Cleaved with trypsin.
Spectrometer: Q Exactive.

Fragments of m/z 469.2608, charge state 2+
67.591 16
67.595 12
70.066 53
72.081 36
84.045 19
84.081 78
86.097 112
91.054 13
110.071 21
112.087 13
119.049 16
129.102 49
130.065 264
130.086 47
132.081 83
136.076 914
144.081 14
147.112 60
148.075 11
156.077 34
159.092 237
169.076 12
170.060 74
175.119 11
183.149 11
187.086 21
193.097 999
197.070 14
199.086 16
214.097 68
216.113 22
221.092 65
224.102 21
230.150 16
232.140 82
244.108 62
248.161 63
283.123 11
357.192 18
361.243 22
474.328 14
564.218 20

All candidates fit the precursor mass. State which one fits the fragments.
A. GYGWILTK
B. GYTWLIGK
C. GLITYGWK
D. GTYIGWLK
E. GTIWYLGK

Result: A, GYGWILTK. Matched b and y ions per candidate: 5 for A, 2 for B, 1 for C, 1 for D and 1 for E.

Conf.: high, 99%
Annotation:
ion	m/z
y1	147.112
y2	248.161
y3	361.243
y4	474.328
b2	221.092
y1-H2O	129.102
y1-NH3	130.086
y2-H2O	230.150
a2	193.097
internal GW-CO	216.113
internal GW	244.108
internal GWI	357.192
imm K-NH3	84.081
imm L/I	86.097
imm Y	136.076
imm W	159.092